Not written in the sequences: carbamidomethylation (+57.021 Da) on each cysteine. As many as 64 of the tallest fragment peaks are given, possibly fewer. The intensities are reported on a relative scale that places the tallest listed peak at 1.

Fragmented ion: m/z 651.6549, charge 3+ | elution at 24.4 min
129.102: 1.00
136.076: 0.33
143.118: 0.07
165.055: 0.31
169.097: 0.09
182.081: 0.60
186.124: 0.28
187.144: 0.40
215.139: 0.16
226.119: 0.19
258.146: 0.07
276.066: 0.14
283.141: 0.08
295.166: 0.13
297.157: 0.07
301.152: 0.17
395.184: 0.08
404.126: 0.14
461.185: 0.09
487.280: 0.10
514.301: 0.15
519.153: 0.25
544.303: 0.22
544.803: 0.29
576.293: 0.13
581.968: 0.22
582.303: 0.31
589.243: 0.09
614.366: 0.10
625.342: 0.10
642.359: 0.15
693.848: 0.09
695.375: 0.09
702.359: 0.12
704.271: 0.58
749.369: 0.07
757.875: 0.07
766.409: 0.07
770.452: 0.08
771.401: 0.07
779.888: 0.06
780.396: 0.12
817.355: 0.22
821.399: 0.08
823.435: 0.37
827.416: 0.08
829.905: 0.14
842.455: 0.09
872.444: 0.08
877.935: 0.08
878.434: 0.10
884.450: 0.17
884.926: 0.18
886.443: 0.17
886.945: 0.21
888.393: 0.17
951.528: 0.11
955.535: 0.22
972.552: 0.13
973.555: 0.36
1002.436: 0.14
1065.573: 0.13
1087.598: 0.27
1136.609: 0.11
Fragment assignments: y1 (182.081), b6 (704.271), y8 (823.435), imm(Y) (136.076), b2 (186.124), int(DCQD) (519.153), b7 (817.355), b17++ M+1 (886.945), b8 (888.393), b17++ (886.443), b3 (301.152), int(DC) (276.066), int(DCQ) (404.126), b16++ (829.905), b9 (1002.436), y2 (295.166), y10 (1065.573), y11 (1136.609), y9 (951.528), b17-NH3++ M+1 (878.434), b4 (461.185), b5 (589.243), b2-NH3 (169.097), b13++ (693.848), y6 (695.375), b17-NH3++ (877.935), b3-H2O (283.141), y7 (766.409), int(SGL) (258.146), b14++ (757.875)
Best hit: GKDCQDIANKGAKQSGLY
Confidence: very strong
Modified residues: only the fixed ones | Chemical formula: C81H133N25O29S | Monoisotopic mass: 1951.9422 Da | Bonds covered: 15 of 17 | Taxon: Homo sapiens | Specificity: one end was not made by the enzyme | Order not fixed by the main ion series: G1-K2, S15-G16

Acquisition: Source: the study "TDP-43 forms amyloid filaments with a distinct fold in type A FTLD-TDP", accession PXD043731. The sample comes from Homo sapiens. Digestion: chymotrypsin. Instrument: Orbitrap Eclipse, HCD.